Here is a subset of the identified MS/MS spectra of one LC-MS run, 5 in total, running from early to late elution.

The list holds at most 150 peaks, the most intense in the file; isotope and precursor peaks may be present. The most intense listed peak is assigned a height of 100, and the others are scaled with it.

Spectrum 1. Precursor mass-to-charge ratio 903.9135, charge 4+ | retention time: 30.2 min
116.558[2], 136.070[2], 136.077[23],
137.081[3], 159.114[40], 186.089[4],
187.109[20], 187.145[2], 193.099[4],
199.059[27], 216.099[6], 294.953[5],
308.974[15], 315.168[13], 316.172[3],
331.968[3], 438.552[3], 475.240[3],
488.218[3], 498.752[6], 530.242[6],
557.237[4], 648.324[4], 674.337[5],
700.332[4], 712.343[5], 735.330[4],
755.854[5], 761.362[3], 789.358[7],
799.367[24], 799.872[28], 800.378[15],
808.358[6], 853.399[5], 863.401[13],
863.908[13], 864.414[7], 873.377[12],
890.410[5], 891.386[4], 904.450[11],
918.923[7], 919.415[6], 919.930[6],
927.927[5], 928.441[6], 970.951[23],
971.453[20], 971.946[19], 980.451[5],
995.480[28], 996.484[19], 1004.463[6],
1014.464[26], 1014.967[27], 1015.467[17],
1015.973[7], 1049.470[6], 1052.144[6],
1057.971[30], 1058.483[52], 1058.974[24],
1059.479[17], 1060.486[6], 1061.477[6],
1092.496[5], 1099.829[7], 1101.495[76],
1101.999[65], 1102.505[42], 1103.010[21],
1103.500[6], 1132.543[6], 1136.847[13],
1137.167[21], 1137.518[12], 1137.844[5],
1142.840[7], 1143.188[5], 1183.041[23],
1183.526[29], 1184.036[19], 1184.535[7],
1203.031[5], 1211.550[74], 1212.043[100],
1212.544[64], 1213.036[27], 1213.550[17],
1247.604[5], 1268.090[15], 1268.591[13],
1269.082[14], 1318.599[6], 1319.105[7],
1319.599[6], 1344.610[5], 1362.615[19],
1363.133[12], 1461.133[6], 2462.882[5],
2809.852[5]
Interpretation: SVQGSSQSQSTLGYSSSSQQSSQYHPSHQAHRY as its M+1 isotope [85%]
Modifications: none; Precursor neutral mass: 3611.625 Da (M+1 peak)
Peak identities: 136.08 immonium Y | 137.08 immonium Y iso1 | 159.11 a2 | 186.09 int(QG) | 187.11 b2 | 216.10 int(SQ) | 315.17 b3 | 316.17 b3 iso1 | 475.24 y3 | 674.34 y5 | 712.34 y11^2 | 755.85 y12^2 | 761.36 b8 | 799.37 y13^2 | 799.87 y13^2 iso1 | 800.38 y13^2 iso2 | 863.40 y14^2 | 863.91 y14^2 iso1 | 864.41 y14^2 iso2 | 918.92 y15-NH3^2 | 970.95 y16^2 | 971.45 y16^2 iso1 | 995.48 y8 | 996.48 y8 iso1 | 1014.46 y17^2 | 1014.97 y17^2 iso1 | 1015.47 y17^2 iso2 | 1015.97 y17^2 iso3 | 1049.47 y18-NH3^2 | 1057.97 y18^2 | 1092.50 y19-H2O^2 | 1099.83 y30^3 | 1101.50 y19^2 | 1102.00 y19^2 iso1 | 1102.51 y19^2 iso2 | 1103.01 y19^2 iso3 | 1132.54 y9 | 1183.04 y20^2 | 1203.03 y21-NH3^2 | 1211.55 y21^2 | 1212.04 y21^2 iso1 | 1212.54 y21^2 iso2 | 1213.04 y21^2 iso3 | 1247.60 b13 | 1268.09 y22^2 | 1268.59 y22^2 iso1 | 1269.08 y22^2 iso2 | 1318.60 y23^2 | 1319.11 y23^2 iso1 | 1319.60 y23^2 iso2 | 1461.13 b28-NH3^2

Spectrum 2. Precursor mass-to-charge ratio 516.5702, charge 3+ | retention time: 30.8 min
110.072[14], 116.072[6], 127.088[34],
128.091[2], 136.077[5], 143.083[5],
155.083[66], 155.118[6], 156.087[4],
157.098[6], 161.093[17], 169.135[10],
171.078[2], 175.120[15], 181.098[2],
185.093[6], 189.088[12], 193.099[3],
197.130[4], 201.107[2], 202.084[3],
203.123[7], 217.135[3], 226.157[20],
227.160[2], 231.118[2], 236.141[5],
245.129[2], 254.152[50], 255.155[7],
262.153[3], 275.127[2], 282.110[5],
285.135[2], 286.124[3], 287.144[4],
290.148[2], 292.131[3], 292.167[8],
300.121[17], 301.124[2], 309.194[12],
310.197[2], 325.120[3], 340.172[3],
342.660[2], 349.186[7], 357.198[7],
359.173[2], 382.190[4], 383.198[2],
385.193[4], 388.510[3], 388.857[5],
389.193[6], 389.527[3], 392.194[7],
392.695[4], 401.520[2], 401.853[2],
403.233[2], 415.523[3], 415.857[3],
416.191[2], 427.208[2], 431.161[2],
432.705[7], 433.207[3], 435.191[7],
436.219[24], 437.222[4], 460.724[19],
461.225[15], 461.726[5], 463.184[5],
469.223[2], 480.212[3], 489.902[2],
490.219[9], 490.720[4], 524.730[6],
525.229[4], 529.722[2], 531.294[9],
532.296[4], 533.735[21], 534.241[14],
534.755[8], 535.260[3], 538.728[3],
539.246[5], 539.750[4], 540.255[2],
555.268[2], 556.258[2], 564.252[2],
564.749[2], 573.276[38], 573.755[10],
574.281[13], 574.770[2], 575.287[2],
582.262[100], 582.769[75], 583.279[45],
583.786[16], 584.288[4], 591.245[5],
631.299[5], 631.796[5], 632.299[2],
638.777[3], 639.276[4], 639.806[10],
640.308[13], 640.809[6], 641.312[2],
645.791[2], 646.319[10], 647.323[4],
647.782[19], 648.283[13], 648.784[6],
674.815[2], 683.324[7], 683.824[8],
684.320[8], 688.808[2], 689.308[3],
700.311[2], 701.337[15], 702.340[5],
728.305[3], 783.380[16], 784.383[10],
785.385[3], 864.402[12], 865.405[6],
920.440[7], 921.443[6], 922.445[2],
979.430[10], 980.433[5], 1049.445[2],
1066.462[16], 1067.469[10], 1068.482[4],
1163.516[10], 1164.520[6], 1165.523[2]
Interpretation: GPVMPSDYQHSSSR [99%]
Modifications: none; Precursor neutral mass: 1546.689 Da
Peak identities: 110.07 immonium H | 127.09 a2 | 128.09 a2 iso1 | 136.08 immonium Y | 155.08 b2 | 156.09 b2 iso1 | 157.10 int(PS-CO) | 169.14 int(PV-CO) | 175.12 y1 | 185.09 int(PS) | 197.13 int(PV) | 203.12 int(VM-CO) | 226.16 a3 | 227.16 a3 iso1 | 231.12 int(VM) | 236.14 b3-H2O | 245.13 y2-NH3 | 254.15 b3 | 255.16 b3 iso1 | 262.15 y2 | 282.11 int(PSD-H2O) | 287.14 y5^2 | 292.13 int(YQ) | 300.12 int(PSD) | 301.12 int(PSD) iso1 | 342.66 y6-NH3^2 | 349.19 y3 | 357.20 a4 | 385.19 b4 | 431.16 int(MPSD) | 432.71 y7^2 | 433.21 y7^2 iso1 | 436.22 y4 | 437.22 y4 iso1 | 463.18 int(PSDY) | 490.22 y8^2 | 490.72 y8^2 iso1 | 524.73 y9-H2O^2 | 525.23 y9-H2O^2 iso1 | 533.74 y9^2 | 534.24 y9^2 iso1 | 555.27 y5-H2O | 573.28 y5 | 574.28 y5 iso1 | 575.29 y5 iso2 | 582.26 y10^2 | 582.77 y10^2 iso1 | 591.25 int(PSDYQ) | 638.78 y11-H2O^2 | 639.28 y11-H2O^2 iso1 | 647.78 y11^2 | 648.28 y11^2 iso1 | 648.78 y11^2 iso2 | 683.32 y6-H2O | 688.81 y12-NH3^2 | 689.31 y12-NH3^2 iso1 | 701.34 y6 | 702.34 y6 iso1 | 728.31 int(PSDYQH) | 864.40 y7 | 865.41 y7 iso1 | 979.43 y8 | 980.43 y8 iso1 | 1049.45 y9-NH3 | 1066.46 y9 | 1067.47 y9 iso1 | 1068.48 y9 iso2 | 1163.52 y10 | 1164.52 y10 iso1 | 1165.52 y10 iso2

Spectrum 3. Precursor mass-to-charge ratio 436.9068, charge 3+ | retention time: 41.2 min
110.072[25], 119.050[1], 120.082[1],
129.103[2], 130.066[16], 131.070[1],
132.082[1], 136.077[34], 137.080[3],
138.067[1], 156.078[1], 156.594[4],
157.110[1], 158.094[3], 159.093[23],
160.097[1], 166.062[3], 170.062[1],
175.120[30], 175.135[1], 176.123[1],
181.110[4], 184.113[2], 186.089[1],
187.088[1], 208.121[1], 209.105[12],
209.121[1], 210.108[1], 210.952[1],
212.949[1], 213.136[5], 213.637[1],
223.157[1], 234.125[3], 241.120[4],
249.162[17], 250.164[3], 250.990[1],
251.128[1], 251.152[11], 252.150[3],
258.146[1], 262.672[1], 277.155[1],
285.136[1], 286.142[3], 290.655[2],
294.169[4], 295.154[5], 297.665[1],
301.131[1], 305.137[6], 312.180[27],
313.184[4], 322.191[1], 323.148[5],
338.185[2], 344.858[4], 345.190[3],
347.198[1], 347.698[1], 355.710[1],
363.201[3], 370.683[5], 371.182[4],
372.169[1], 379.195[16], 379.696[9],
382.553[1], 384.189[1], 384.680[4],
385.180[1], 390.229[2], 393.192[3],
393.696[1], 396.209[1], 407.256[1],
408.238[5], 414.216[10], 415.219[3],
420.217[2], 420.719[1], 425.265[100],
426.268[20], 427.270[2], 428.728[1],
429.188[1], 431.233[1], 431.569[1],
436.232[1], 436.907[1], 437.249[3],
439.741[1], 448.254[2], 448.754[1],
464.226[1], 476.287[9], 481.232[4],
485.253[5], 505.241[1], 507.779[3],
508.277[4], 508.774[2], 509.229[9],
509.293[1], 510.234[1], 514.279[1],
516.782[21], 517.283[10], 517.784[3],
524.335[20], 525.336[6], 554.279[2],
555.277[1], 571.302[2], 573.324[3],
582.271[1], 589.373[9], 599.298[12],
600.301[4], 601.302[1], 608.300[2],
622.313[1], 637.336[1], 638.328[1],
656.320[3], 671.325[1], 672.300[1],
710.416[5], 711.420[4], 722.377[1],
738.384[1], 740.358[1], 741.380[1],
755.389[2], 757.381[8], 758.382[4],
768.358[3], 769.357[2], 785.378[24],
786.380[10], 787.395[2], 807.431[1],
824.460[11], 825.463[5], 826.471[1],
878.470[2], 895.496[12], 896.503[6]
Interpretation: YLHANWVLHR [99%]
Modifications: none; Precursor neutral mass: 1307.699 Da
Peak identities: 110.07 immonium H | 136.08 immonium Y | 137.08 immonium Y iso1 | 156.59 y2^2 | 157.11 y1-H2O | 158.09 y1-NH3 | 159.09 immonium W | 160.10 immonium W iso1 | 175.12 y1 | 176.12 y1 iso1 | 181.11 int(HA-CO) | 186.09 int(AN) | 209.11 int(HA) | 210.11 int(HA) iso1 | 213.14 y3^2 | 213.64 y3^2 iso1 | 223.16 int(LH-CO) | 234.13 b4-H2O^2 | 249.16 a2 | 250.16 a2 iso1 | 251.15 int(LH) | 262.67 y4^2 | 277.16 b2 | 294.17 y2-H2O | 295.15 y2-NH3 | 301.13 int(NW) | 312.18 y2 | 313.18 y2 iso1 | 322.19 int(LHA) | 323.15 int(HAN) | 344.86 y8^3 | 345.19 y8^3 iso1 | 347.20 y5-NH3^2 | 355.71 y5^2 | 372.17 int(ANW) | 382.55 y9^3 | 384.19 b6-H2O^2 | 384.68 b6-NH3^2 | 385.18 b6-NH3^2 iso1 | 393.19 b6^2 | 393.70 b6^2 iso1 | 396.21 b3-H2O | 407.26 y3-H2O | 408.24 y3-NH3 | 414.22 b3 | 415.22 b3 iso1 | 425.27 y3 | 426.27 y3 iso1 | 427.27 y3 iso2 | 431.23 precursor-NH3^3 | 431.57 precursor-NH3^3 iso1 | 436.23 int(LHAN) | 436.91 precursor^3 | 439.74 y7-NH3^2 | 448.25 y7^2 | 448.75 y7^2 iso1 | 485.25 b4 | 509.23 int(HANW) | 510.23 int(HANW) iso1 | 516.78 y8^2 | 517.28 y8^2 iso1 | 517.78 y8^2 iso2 | 524.34 y4 | 525.34 y4 iso1 | 571.30 a5 | 573.32 y9^2 | 582.27 b5-NH3 | 599.30 b5 | 600.30 b5 iso1 | 601.30 b5 iso2 | 710.42 y5 | 711.42 y5 iso1 | 757.38 a6 | 758.38 a6 iso1 | 768.36 b6-NH3 | 769.36 b6-NH3 iso1 | 785.38 b6 | 786.38 b6 iso1 | 807.43 y6-NH3 | 824.46 y6 | 825.46 y6 iso1 | 826.47 y6 iso2 | 878.47 y7-NH3 | 895.50 y7 | 896.50 y7 iso1

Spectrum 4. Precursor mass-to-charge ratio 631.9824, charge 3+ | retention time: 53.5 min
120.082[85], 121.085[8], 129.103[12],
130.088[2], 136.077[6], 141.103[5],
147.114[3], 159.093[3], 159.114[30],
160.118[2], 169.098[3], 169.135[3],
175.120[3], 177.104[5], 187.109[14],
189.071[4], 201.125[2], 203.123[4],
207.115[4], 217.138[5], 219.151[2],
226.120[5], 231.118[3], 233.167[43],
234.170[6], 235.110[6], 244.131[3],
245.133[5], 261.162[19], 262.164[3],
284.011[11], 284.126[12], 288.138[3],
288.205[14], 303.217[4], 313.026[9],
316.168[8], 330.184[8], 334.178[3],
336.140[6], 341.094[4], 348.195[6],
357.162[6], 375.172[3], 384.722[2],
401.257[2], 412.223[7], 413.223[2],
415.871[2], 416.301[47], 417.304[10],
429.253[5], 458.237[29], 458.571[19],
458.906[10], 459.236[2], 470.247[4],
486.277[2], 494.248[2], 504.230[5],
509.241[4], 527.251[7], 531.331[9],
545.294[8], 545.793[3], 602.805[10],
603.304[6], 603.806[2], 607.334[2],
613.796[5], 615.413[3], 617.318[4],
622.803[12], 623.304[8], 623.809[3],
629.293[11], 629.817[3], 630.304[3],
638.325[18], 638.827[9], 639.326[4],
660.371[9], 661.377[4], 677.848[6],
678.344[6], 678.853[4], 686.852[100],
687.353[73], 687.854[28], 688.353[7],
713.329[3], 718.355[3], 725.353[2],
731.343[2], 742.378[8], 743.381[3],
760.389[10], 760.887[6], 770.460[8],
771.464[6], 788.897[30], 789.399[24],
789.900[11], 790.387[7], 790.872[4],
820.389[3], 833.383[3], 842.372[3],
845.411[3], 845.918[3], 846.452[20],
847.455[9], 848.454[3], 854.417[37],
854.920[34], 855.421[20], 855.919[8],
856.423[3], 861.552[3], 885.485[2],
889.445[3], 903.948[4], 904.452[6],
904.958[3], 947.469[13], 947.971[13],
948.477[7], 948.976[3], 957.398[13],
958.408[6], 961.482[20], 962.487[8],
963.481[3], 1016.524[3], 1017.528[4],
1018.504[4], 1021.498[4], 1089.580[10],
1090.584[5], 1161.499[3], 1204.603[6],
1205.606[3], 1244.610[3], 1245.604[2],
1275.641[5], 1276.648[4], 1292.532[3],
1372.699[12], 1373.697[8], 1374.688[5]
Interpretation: SVMGFPADKDWEDIRK [99%]
Modifications: none; Precursor neutral mass: 1892.925 Da
Peak identities: 120.08 immonium F | 121.09 immonium F iso1 | 129.10 y1-H2O | 130.09 y1-NH3 | 147.11 y1 | 159.09 immonium W | 159.11 a2 | 160.12 a2 iso1 | 169.10 b2-H2O | 187.11 b2 | 189.07 int(MG) | 203.12 int(VM-CO) | 231.12 int(VM) | 244.13 int(DK) | 245.13 int(FP) | 284.13 int(PAD) | 288.14 int(VMG) | 303.22 y2 | 316.17 int(FPA) | 336.14 int(MGF) | 357.16 b4-H2O | 375.17 b4 | 412.22 int(PADK) | 413.22 int(PADK) iso1 | 416.30 y3 | 417.30 y3 iso1 | 504.23 b5-H2O | 527.25 int(PADKD) | 531.33 y4 | 545.29 y8^2 | 545.79 y8^2 iso1 | 602.81 y9^2 | 603.30 y9^2 iso1 | 603.81 y9^2 iso2 | 629.82 y10-NH3^2 | 638.33 y10^2 | 638.83 y10^2 iso1 | 639.33 y10^2 iso2 | 660.37 y5 | 661.38 y5 iso1 | 677.85 y11-H2O^2 | 678.34 y11-NH3^2 | 686.85 y11^2 | 687.35 y11^2 iso1 | 687.85 y11^2 iso2 | 688.35 y11^2 iso3 | 713.33 int(PADKDW) | 760.39 y12^2 | 760.89 y12^2 iso1 | 788.90 y13^2 | 789.40 y13^2 iso1 | 789.90 y13^2 iso2 | 845.41 y14-H2O^2 | 845.92 y14-H2O^2 iso1 | 846.45 y6 | 847.46 y6 iso1 | 848.45 y6 iso2 | 854.42 y14^2 | 854.92 y14^2 iso1 | 855.42 y14^2 iso2 | 855.92 y14^2 iso3 | 903.95 y15^2 | 904.45 y15^2 iso1 | 904.96 y15^2 iso2 | 947.47 precursor^2 | 947.97 precursor^2 iso1 | 948.48 precursor^2 iso2 | 948.98 precursor^2 iso3 | 961.48 y7 | 962.49 y7 iso1 | 1089.58 y8 | 1090.58 y8 iso1 | 1204.60 y9 | 1205.61 y9 iso1 | 1275.64 y10 | 1276.65 y10 iso1 | 1372.70 y11 | 1373.70 y11 iso1 | 1374.69 y11 iso2

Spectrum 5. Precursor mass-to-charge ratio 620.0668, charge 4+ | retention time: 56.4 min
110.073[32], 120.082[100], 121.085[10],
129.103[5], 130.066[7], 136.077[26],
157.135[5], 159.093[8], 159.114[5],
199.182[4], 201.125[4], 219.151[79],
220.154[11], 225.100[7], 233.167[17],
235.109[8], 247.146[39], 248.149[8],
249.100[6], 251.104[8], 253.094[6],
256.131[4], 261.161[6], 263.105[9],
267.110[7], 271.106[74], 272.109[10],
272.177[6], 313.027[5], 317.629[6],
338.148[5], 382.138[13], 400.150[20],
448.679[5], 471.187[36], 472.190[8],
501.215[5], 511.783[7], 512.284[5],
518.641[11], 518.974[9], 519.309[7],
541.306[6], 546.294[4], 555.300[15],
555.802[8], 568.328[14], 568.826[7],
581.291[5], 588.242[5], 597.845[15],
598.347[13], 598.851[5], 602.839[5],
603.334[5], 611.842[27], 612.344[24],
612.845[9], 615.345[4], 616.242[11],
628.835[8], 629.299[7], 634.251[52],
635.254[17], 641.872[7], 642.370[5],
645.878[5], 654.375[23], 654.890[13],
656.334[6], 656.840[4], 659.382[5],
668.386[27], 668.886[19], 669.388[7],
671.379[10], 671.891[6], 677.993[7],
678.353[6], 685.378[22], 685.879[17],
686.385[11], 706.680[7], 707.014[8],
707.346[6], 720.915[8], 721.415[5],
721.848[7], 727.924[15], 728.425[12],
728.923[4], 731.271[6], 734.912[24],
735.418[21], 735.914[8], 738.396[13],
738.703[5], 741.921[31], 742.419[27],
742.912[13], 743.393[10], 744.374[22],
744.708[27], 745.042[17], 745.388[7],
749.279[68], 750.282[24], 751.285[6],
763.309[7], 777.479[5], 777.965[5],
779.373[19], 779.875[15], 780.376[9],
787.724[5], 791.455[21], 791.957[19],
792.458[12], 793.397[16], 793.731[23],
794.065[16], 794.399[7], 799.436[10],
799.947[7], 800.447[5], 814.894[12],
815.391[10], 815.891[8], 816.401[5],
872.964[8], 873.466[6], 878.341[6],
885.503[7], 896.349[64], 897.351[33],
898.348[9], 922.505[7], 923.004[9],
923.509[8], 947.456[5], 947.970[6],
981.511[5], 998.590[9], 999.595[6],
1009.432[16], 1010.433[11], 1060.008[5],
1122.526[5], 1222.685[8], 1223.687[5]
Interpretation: VFLSHSDRKVWLLFDYAEHD [99%]
Modifications: none; Precursor neutral mass: 2476.238 Da
Peak identities: 110.07 immonium H | 120.08 immonium F | 121.09 immonium F iso1 | 136.08 immonium Y | 159.09 immonium W | 201.13 int(LS) | 219.15 a2 | 220.15 a2 iso1 | 225.10 int(SH) | 233.17 int(FL-CO) | 235.11 int(YA) | 247.15 b2 | 248.15 b2 iso1 | 249.10 int(EH-H2O) | 253.09 y2-H2O | 261.16 int(FL) | 263.11 int(FD) | 267.11 int(EH) | 271.11 y2 | 272.11 y2 iso1 | 317.63 y5^2 | 338.15 int(AEH) | 382.14 y3-H2O | 400.15 y3 | 448.68 y7^2 | 471.19 y4 | 472.19 y4 iso1 | 501.22 int(YAEH) | 616.24 y5-H2O | 634.25 y5 | 635.25 y5 iso1 | 706.68 y17^3 | 707.01 y17^3 iso1 | 707.35 y17^3 iso2 | 731.27 y6-H2O | 734.91 b12^2 | 735.42 b12^2 iso1 | 735.91 b12^2 iso2 | 744.37 y18^3 | 744.71 y18^3 iso1 | 745.04 y18^3 iso2 | 749.28 y6 | 750.28 y6 iso1 | 751.29 y6 iso2 | 791.46 b13^2 | 791.96 b13^2 iso1 | 792.46 b13^2 iso2 | 793.40 y19^3 | 793.73 y19^3 iso1 | 794.07 y19^3 iso2 | 794.40 y19^3 iso3 | 878.34 y7-H2O | 896.35 y7 | 897.35 y7 iso1 | 898.35 y7 iso2 | 922.51 b15^2 | 923.00 b15^2 iso1 | 923.51 b15^2 iso2 | 1009.43 y8 | 1010.43 y8 iso1 | 1122.53 y9

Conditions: The sample comes from Homo sapiens. Fragmentation = HCD.